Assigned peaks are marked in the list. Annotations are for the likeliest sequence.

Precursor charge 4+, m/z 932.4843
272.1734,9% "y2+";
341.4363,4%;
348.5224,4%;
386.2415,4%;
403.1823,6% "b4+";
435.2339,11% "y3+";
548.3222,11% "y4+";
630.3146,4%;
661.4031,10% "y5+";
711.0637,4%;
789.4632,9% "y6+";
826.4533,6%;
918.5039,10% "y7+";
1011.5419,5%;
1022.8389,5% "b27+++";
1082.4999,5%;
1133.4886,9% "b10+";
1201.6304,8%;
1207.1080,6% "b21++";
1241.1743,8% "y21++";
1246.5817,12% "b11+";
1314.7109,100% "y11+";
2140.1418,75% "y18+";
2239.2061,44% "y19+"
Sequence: TSVDMYHEGLINKVEALQRIDPEGLEQILYPR
Estimated probability: 90%
Elemental formula: C165H264N44O52S
Calculated mass: 3725.9087 Da
Explained intensity: 88%
Cleavages seen: 12 of 31
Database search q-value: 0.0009
Source protein: pyruvate, phosphate dikinase (ppdK, A0A060HQ59)
Protein positions: 348-379
Protein's organism: Nitrososphaera viennensis
Precursor neutral mass: 3725.908 Da

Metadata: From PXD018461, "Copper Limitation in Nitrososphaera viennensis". Organism(s): Nitrososphaera viennensis EN76. Proteins were subjected to digestion with trypsin. Spectrometer: Q Exactive Plus. The peak lists were processed by MaxQuant, which moves fragments of known charge to their 1+ m/z.